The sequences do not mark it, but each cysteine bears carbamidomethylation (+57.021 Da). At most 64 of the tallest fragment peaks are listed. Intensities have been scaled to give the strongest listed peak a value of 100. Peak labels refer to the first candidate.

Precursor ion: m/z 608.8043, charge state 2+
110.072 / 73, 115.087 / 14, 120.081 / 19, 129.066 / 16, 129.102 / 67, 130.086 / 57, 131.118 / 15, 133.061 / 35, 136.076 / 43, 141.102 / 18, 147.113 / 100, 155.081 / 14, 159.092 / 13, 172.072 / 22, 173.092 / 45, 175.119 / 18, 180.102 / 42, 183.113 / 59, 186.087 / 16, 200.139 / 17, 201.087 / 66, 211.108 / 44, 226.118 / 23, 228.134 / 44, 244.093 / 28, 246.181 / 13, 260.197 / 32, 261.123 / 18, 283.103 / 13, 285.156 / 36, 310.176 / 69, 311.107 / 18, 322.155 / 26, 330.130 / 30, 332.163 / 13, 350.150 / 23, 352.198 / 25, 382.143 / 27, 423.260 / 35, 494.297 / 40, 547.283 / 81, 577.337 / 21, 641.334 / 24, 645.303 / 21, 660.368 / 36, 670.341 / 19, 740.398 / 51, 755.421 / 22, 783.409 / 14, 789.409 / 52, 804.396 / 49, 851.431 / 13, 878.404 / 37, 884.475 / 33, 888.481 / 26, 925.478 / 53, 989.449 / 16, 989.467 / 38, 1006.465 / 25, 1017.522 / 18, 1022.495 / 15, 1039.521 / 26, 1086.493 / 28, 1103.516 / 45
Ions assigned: 129.102 [y(1)-H2O] | 130.086 [y(1)-NH3] | 136.076 [imm Y] | 147.113 [y(1)] | 200.139 [a(2)] | 211.108 [b(2)-NH3] | 228.134 [b(2)] | 285.156 [b(3)] | 310.176 [y(2)] | 332.163 [M(ox)AL internal] | 382.143 [YM(ox)A internal] | 423.260 [y(3)] | 494.297 [y(4)] | 577.337 [y(5)-CH4SO] | 641.334 [y(5)] | 740.398 [y(6)-CH4SO] | 804.396 [y(6)] | 925.478 [y(8)-CH4SO] | 989.467 [y(8)] | 1039.521 [y(9)-CH4SO] | 1086.493 [y(9)-NH3] | 1103.516 [y(9)]
Candidates, best first: {"INGQYM(ox)ALYK": 0.99}
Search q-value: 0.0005; Observed mass: 1215.594 Da; Stretches of unproven order: none

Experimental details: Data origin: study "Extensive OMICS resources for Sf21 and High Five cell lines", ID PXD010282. Species in the dataset: Spodoptera frugiperda and Trichoplusia ni. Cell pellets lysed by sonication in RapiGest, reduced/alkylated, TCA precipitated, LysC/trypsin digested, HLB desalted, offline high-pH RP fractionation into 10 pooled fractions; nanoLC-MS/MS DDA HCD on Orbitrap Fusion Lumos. Sample details: strain: Sf21; material: cells; extract: tryptic peptides, high pH reversed-phase prefractionated; method: MaxQuant Andromeda peak list, HCD FTMS. The protease used was trypsin. Fragment m/z values are singly charged equivalents where a charge could be assigned, and as recorded otherwise.